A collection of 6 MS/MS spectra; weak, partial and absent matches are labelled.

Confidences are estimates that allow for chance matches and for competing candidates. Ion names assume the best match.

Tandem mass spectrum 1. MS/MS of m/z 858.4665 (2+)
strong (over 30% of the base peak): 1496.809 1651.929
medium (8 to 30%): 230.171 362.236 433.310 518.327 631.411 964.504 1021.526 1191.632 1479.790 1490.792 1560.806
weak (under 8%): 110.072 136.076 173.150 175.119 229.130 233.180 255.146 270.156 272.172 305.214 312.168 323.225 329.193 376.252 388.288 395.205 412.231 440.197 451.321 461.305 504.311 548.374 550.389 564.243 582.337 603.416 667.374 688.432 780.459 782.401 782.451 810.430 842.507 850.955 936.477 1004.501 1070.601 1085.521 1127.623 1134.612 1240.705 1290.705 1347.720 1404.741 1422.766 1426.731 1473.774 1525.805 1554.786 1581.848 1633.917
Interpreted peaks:
m/z 175.119: y1 +R
m/z 272.172: y2 +P
m/z 329.193: y3 +G
m/z 1085.521: y11
m/z 362.236: b1 +(+304.21)-G
m/z 461.305: b2 +V
m/z 518.327: b3 +G
m/z 631.411: b4 +L
m/z 688.432: b5 +G
m/z 842.507: b7 +PG
m/z 1070.601: b9 +PM
m/z 1127.623: b10 +G
m/z 1240.705: b11 +L
m/z 255.146: y2-NH3
m/z 312.168: y3-NH3
m/z 412.231: y4-CH4SO
m/z 582.337: y6-CH4SO
m/z 810.430: y8-CH4SO
m/z 964.504: y10-CH4SO
m/z 1021.526: y11-CH4SO
m/z 1134.612: y12-CH4SO
m/z 1191.632: y13-CH4SO
m/z 1290.705: y14-CH4SO
m/z 433.310: a2
m/z 603.416: a4
m/z 305.214: intact tag
Possible sequences:
1) (+304.21)-GVGLGPGPMGLM(+15.99)GPR - confident
Modified residues: a TMTpro tag on the N-terminus and oxidation on M12 | Calculated mass: 1714.9183 Da | Cleavages seen: 12 of 14 | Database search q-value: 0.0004 | Residues whose order the peaks leave open: P6-G7, P8-M9

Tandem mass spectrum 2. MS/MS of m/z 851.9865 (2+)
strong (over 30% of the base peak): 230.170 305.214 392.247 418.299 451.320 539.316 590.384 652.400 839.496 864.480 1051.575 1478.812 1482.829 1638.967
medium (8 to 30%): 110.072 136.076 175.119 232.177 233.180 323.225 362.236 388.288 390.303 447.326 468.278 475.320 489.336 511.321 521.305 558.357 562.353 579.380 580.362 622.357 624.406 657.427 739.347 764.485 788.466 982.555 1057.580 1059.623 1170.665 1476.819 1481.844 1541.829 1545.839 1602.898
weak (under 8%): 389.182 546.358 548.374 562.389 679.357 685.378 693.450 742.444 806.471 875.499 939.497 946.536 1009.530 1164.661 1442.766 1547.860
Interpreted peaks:
m/z 451.320: y1 +K(+304.21)
m/z 580.362: y2 +E
m/z 693.450: y3 +I
m/z 764.485: y4 +A
m/z 982.555: y6 +MS
m/z 362.236: b1 +(+304.21)-G
m/z 475.320: b2 +L
m/z 622.357: b3 +M(+15.99)
m/z 939.497: b6 +VMS
m/z 562.353: y2-H2O
m/z 1164.661: y8-CH4SO
m/z 558.357: b3-CH4SO
m/z 657.427: b4-CH4SO
m/z 788.466: b5-CH4SO
m/z 875.499: b6-CH4SO
m/z 946.536: b7-CH4SO
m/z 1059.623: b8-CH4SO
m/z 447.326: a2
m/z 305.214: intact tag
Possible sequences:
1) (+304.21)-GLM(+15.99)VMSAIEK(+304.21) - probable
Modified residues: a TMTpro tag on the N-terminus, oxidation on M3 and a TMTpro tag on K10 | Calculated mass: 1701.9654 Da | Cleavages seen: 8 of 9 | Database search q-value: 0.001 | Residues whose order the peaks leave open: M5-S6

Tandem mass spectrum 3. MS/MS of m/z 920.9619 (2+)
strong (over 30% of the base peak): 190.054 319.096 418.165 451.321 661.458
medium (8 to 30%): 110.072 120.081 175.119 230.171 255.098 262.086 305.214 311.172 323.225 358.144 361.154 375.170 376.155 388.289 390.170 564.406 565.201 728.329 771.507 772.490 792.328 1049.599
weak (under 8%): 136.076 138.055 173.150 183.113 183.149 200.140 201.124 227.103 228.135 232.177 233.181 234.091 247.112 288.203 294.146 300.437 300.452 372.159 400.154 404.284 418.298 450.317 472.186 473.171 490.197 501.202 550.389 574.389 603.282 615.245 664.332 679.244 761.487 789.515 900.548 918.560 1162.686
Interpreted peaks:
m/z 451.321: y1 +K(+304.21)
m/z 564.406: y2 +I
m/z 661.458: y3 +P
m/z 789.515: y4 +Q
m/z 918.560: y5 +E
m/z 1049.599: y6 +M
m/z 1162.686: y7 +L
m/z 190.054: b1 +(+42.01)-M(+15.99)
m/z 319.096: b2 +E
m/z 418.165: b3 +V
m/z 565.201: b4 +M(+15.99)
m/z 679.244: b5 +N
m/z 792.328: b6 +L
m/z 771.507: y4-H2O
m/z 772.490: y4-NH3
m/z 900.548: y5-H2O
m/z 255.098: b2-CH4SO
m/z 400.154: b3-H2O
m/z 501.202: b4-CH4SO
m/z 615.245: b5-CH4SO
m/z 728.329: b6-CH4SO
m/z 390.170: a3
m/z 200.140: NL-CO internal
m/z 228.135: NL internal
m/z 234.091: M(+15.99)N-CO internal
m/z 247.112: VM(+15.99) internal
m/z 262.086: M(+15.99)N internal
m/z 358.144: EVM(+15.99)-H2O internal
m/z 361.154: VM(+15.99)N internal
m/z 375.170: M(+15.99)NL internal
m/z 376.155: EVM(+15.99) internal
m/z 490.197: EVM(+15.99)N internal
m/z 305.214: intact tag
Possible sequences:
1) (+42.01)-M(+15.99)EVM(+15.99)NLMEQPIK(+304.21) - confident
Modified residues: acetylation on the N-terminus, oxidation on M1, oxidation on M4 and a TMTpro tag on K12 | Calculated mass: 1839.9105 Da | Cleavages seen: 11 of 11 | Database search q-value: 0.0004 | Residues whose order the peaks leave open: none

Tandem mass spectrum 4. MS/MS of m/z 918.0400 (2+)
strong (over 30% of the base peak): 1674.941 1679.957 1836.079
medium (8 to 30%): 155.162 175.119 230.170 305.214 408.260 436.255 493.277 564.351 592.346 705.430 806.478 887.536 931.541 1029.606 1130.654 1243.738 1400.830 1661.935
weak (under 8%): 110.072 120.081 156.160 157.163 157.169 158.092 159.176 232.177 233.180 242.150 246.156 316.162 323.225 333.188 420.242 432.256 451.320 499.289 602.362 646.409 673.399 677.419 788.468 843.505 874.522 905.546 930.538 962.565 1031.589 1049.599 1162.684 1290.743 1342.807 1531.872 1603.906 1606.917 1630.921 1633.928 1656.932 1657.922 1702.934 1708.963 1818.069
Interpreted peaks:
m/z 175.119: y1 +R
m/z 246.156: y2 +A
m/z 333.188: y3 +S
m/z 432.256: y4 +V
m/z 602.362: y6 +GL
m/z 673.399: y7 +A
m/z 843.505: y9 +GL
m/z 930.538: y10 +S
m/z 1029.606: y11 +V
m/z 1130.654: y12 +T
m/z 1243.738: y13 +I
m/z 1342.807: y14 +V
m/z 436.255: b1 +(+304.21)-M
m/z 493.277: b2 +G
m/z 592.346: b3 +V
m/z 705.430: b4 +I
m/z 806.478: b5 +T
m/z 905.546: b6 +V
m/z 1049.599: b8 +SG
m/z 1162.684: b9 +L
m/z 1290.743: b11 +AG
m/z 158.092: y1-NH3
m/z 316.162: y3-NH3
m/z 788.468: b5-H2O
m/z 887.536: b6-H2O
m/z 1031.589: b8-H2O
m/z 408.260: a1
m/z 564.351: a3
m/z 242.150: GLA internal
m/z 305.214: intact tag
Possible sequences:
1) (+304.21)-MGVITVSGLAGLVSAR - confident
Modified residues: a TMTpro tag on the N-terminus | Calculated mass: 1834.0671 Da | Cleavages seen: 15 of 15 | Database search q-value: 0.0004 | Residues whose order the peaks leave open: none

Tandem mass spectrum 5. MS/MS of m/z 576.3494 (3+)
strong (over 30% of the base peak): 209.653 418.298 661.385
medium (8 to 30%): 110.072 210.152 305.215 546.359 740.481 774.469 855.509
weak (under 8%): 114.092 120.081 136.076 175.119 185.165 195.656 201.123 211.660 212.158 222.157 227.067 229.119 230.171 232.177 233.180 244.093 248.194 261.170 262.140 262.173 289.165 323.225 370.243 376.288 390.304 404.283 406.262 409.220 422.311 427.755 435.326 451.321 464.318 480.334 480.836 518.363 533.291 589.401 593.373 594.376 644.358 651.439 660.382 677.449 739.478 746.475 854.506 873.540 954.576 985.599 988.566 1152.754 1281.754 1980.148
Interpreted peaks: no ion series assigned
Possible sequences: unknown

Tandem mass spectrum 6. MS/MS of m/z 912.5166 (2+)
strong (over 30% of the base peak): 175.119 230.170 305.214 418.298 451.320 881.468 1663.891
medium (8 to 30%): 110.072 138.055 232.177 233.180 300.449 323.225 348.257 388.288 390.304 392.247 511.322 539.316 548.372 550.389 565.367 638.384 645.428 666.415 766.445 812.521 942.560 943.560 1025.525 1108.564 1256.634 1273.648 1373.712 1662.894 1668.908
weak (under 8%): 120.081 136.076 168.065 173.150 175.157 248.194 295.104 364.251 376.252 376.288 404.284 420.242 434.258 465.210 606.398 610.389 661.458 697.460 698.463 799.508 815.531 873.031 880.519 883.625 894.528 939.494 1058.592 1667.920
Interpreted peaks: no ion series assigned
Possible sequences: unidentified

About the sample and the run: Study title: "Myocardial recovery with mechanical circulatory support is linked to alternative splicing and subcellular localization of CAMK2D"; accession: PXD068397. The sample was prepared from Homo sapiens. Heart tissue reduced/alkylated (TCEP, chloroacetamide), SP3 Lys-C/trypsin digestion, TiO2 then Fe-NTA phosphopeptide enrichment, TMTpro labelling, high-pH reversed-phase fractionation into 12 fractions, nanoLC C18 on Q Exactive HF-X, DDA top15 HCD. Peptides were produced with trypsin as the protease. Run on Q Exactive HF-X. Fragments with a clear isotope pattern were recalculated as singly charged ions.